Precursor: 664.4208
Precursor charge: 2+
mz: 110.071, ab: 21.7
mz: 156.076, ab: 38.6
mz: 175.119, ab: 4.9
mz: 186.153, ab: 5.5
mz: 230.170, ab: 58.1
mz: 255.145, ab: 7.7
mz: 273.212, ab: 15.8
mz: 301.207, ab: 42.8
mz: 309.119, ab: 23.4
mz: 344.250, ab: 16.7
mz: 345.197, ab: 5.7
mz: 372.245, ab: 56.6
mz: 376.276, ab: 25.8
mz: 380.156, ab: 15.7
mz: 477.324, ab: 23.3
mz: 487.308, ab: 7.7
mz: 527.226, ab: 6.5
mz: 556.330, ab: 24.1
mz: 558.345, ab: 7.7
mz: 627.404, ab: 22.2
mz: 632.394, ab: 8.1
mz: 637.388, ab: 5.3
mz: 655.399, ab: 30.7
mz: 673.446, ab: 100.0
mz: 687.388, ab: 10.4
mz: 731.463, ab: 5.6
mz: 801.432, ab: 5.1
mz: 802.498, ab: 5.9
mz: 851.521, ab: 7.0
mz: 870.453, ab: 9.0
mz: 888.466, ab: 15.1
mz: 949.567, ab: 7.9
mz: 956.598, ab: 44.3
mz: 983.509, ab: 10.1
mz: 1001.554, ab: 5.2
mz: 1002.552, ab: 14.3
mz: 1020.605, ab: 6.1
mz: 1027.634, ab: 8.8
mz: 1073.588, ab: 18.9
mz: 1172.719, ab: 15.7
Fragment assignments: {"230.170": "tag ion", "273.212": "a1", "301.207": "b1", "344.250": "a2", "372.245": "b2", "376.276": "y1", "477.324": "y2", "556.330": "b4", "627.404": "a5", "637.388": "b5-H2O", "655.399": "b5", "673.446": "y4", "851.521": "b7", "956.598": "y7", "1027.634": "y8"}
Likeliest peptide: (+229.16)-AAPSVPVTK(+229.16)
Probability: 0.99
Calculated mass: 1326.8277 Da
Bonds covered: 6 of 8
Order taken from the database: P3-S4, P6-V7

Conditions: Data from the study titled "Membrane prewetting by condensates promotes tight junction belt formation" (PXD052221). Species: Canis lupus familiaris. Conditions of this sample: strain: MDCK-II. The peptides come from proteins digested with trypsin. Mass spectrometer used: Orbitrap Fusion Lumos.